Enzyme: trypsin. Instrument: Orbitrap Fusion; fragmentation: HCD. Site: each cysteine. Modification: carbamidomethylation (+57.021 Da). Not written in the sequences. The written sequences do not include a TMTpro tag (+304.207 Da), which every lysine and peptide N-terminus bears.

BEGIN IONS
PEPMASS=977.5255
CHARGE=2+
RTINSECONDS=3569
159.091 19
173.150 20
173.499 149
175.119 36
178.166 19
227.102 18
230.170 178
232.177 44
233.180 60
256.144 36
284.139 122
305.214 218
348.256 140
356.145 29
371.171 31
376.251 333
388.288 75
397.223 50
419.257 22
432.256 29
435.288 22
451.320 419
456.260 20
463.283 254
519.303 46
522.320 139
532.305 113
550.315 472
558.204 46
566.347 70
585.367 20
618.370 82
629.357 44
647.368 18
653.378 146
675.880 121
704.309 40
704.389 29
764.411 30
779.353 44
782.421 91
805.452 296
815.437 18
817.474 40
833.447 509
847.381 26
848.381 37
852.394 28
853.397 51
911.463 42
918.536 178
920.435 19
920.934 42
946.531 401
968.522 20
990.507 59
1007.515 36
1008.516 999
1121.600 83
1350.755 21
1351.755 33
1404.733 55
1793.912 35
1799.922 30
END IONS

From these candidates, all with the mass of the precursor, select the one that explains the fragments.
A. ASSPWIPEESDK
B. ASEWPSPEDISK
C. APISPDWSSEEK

Option: A; peptide: ASSPWIPEESDK.

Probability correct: 0.99
Assignments:
* 1008.516 = y6
* 833.447 = b5
* 550.315 = b3
* 451.320 = y1
* 946.531 = b6
* 376.251 = b1
* 805.452 = a5
* 463.283 = b2
* 305.214 = whole tag
* 918.536 = a6
* 653.378 = y3
* 348.256 = a1
* 522.320 = a3
* 284.139 = int. PW
* 532.305 = b3-H2O
* 782.421 = y4
* 1121.600 = y7
* 566.347 = y2
* 990.507 = y6-H2O
* 1404.733 = y9
* 397.223 = int. PWI
* 558.204 = int. PEESD
* 629.357 = b4-H2O
* 911.463 = y5
* 256.144 = int. PW-CO
* 371.171 = int. SPW
* 764.411 = y4-H2O
* 356.145 = int. PEE
* 435.288 = a2
* 968.522 = precursor-H2O++
* 159.091 = Imm-W
* 815.437 = b5-H2O
* 227.102 = int. PE
* 647.368 = b4